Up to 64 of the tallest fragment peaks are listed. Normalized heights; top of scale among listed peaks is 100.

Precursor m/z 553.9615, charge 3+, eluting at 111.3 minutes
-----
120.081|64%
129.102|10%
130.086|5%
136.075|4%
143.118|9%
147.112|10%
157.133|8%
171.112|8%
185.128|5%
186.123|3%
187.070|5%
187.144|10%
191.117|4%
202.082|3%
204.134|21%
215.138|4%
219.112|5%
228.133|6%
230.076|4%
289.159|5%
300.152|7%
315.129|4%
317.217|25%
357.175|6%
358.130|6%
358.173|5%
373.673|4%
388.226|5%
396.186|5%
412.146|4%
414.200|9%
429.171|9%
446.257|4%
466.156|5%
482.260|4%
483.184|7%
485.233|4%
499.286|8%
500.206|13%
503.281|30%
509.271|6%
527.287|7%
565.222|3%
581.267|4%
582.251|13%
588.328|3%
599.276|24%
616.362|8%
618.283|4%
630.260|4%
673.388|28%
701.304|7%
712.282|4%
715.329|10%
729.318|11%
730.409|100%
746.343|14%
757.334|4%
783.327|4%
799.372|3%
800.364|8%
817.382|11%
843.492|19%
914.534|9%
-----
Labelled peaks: y1 +K 147.112 | y2 +G 204.134 | y3 +I 317.217 | y4 +E 446.257 | y5 +G 503.281 | y6 +L 616.362 | y7 +G 673.388 | y8 +G 730.409 | y9 +L 843.492 | y10 +A 914.534 | b2 +ND 230.076 | b3 +Q 358.130 | b4 +A 429.171 | b5 +A 500.206 | b6 +V 599.276 | b7 +F 746.343 | b8 +A 817.382 | y1-H2O 129.102 | y1-NH3 130.086 | y2-H2O 186.123 | b4-NH3 412.146 | b5-NH3 483.184 | b6-H2O 581.267 | b6-NH3 582.251 | b7-NH3 729.318 | b8-H2O 799.372 | b8-NH3 800.364 | a2 202.082 | internal AV-CO 143.118 | internal AL-CO 157.133 | internal AV 171.112 | internal AL 185.128 | internal GE 187.070 | internal FA-CO 191.117 | internal FA 219.112 | internal LGG 228.133 | internal LGE 300.152 | internal DQA 315.129 | internal GLGE 357.175 | F immonium 120.081
Assignment: NDQAAVFALGGLGEIGK
Probability: 99%
PTMs: none
Precursor error: -0.1 ppm
Explained intensity: 81%
Bond coverage: 15 of 16
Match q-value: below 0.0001
Protein match: Ribonuclease J (rnj, A0ABM5LVU7)
Position in protein: 6-22
Species: Bacillus atrophaeus
Precursor neutral mass: 1658.863 Da
Residues whose order the peaks leave open: N1-D2

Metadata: Species: Bacillus atrophaeus ATCC 9372. Recorded for this sample: strain: ATCC 9372; material: spores; extract: SDS-PAGE single band, trypsin digest. Digest: trypsin. The measurements were made on Q Exactive HF.